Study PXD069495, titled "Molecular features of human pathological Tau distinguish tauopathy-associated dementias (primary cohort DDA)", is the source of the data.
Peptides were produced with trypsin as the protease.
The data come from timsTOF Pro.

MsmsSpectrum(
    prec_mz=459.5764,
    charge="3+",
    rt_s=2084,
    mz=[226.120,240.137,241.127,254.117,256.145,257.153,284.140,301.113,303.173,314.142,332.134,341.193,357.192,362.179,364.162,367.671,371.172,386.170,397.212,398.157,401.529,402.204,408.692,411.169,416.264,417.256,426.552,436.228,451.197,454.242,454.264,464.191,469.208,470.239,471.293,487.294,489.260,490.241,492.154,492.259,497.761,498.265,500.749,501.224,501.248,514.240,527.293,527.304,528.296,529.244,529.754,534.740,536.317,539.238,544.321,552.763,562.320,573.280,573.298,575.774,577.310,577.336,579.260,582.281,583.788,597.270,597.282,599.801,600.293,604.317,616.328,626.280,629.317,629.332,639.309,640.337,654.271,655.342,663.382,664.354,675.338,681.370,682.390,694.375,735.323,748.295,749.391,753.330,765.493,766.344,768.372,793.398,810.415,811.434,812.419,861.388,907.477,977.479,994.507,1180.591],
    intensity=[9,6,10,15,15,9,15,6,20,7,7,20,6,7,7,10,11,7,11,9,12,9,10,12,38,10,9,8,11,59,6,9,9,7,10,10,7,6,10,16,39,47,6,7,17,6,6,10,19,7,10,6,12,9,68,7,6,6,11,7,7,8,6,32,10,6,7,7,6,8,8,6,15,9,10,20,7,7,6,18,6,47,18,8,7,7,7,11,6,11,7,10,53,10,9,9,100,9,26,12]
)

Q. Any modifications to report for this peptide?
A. The answer is no.

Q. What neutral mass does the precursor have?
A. It comes to 1375.707 Da, via (m/z − 1.00728) × 3.

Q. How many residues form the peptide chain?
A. It has 11 residues.

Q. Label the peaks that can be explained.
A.
m/z 256.15: internal-PW-CO
m/z 284.14: internal-PW
m/z 303.17: y(2)
m/z 341.19: y(5)++
m/z 364.16: internal-PEH
m/z 371.17: internal-PWS
m/z 416.26: y(3)
m/z 426.55: y(10)+++
m/z 451.20: internal-SPEH
m/z 454.24: y(7)++
m/z 470.24: b(4)
m/z 497.76: y(8)++
m/z 498.27: y(8)++ iso1
m/z 527.29: y(4)-NH3
m/z 544.32: y(4)
m/z 582.28: y(9)-NH3++
m/z 597.27: internal-PWSPE
m/z 664.35: y(5)-NH3
m/z 681.37: y(5)
m/z 793.40: y(6)-NH3
m/z 810.42: y(6)
m/z 907.48: y(7)
m/z 977.48: y(8)-NH3
m/z 994.51: y(8)
m/z 1180.59: y(9)

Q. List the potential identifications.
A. VPWSPEHQLQR
How sure: almost certain, 99%